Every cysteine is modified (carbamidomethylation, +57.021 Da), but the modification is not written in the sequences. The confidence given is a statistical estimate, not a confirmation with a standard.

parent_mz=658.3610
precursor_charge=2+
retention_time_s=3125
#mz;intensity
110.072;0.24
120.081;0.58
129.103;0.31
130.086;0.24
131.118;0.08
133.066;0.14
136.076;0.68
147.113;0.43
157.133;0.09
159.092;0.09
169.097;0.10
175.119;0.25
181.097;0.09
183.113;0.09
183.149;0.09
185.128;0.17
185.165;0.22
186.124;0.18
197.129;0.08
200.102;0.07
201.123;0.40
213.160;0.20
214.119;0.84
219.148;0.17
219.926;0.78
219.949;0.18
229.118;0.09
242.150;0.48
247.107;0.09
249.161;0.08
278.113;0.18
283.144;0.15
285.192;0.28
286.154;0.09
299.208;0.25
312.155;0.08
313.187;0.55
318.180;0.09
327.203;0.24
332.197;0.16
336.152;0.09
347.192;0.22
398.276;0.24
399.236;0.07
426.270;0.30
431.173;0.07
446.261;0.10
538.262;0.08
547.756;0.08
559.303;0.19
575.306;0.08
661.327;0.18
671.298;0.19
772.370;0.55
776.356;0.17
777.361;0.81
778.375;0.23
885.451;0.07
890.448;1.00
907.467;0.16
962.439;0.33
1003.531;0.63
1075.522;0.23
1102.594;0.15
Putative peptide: GGVVLISDEVAEK [high]
Theoretical neutral mass: 1314.7031 Da
Intensity explained: 40%
Precursor neutral mass: 1314.707 Da
Matched peaks: y1-H2O = 129.10; y1-NH3 = 130.09; y1 = 147.11; a3 = 186.12; b3 = 214.12; a4 = 285.19; b4 = 313.19; y3 = 347.19; a5 = 398.28; b5 = 426.27; y4 = 446.26; y5 = 575.31; y7 = 777.36; y8 = 890.45; y9 = 1003.53; y10 = 1102.59
Further peaks fit a co-eluting peptide: LQIWDTAGQER (2+), giving y1 = 175.12; b2 = 242.15; y6 = 661.33; y7 = 776.36; b8 = 885.45; y8 = 962.44; y9 = 1075.52

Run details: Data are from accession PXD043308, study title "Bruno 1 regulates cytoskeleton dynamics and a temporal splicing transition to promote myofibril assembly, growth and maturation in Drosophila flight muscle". The sample originates from Drosophila melanogaster. Sample details: material: flight muscle. Digestion was done with trypsin. Spectra were recorded on Q Exactive HF using HCD fragmentation.